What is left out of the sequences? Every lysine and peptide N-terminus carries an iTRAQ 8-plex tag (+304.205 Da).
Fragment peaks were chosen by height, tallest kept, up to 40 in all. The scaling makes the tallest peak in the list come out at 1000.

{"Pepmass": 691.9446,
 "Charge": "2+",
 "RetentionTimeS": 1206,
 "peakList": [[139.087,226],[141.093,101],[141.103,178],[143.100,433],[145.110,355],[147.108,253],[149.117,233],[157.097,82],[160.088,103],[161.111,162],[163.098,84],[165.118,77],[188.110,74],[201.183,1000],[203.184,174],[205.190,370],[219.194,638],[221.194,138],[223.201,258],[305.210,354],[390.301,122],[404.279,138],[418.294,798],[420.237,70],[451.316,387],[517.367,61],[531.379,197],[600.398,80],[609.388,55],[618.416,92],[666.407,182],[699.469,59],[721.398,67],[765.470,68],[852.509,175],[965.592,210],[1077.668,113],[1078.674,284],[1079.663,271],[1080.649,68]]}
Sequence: IISVGGTK
Confidence in the match: 99%
PTMs: only the fixed ones
Mass error: -0.6 ppm
Intensity explained: 32%
Cleavages seen: 6 of 7
Neutral mass: 1381.875 Da
Order not fixed by the main ion series: G6-T7
Ion assignments:
305.21 → whole tag
390.30 → a1
418.29 → b1
451.32 → y1
531.38 → b2
600.40 → b3-18
609.39 → y3
618.42 → b3
666.41 → y4
699.47 → b4-18
765.47 → y5
852.51 → y6
965.59 → y7

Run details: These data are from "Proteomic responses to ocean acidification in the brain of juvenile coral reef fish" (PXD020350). The sample originates from Acanthochromis polyacanthus. Sample details: material: whole brain; time: juvenile, 5 weeks old; extract: protein, tryptic peptides, SCX fractionated; mixed channels: control and elevated CO2 (short-term, long-term, inter-generational) for sensitive and tolerant parental phenotypes. The digest was prepared with trypsin. Mass spectrometer: Q Exactive HF.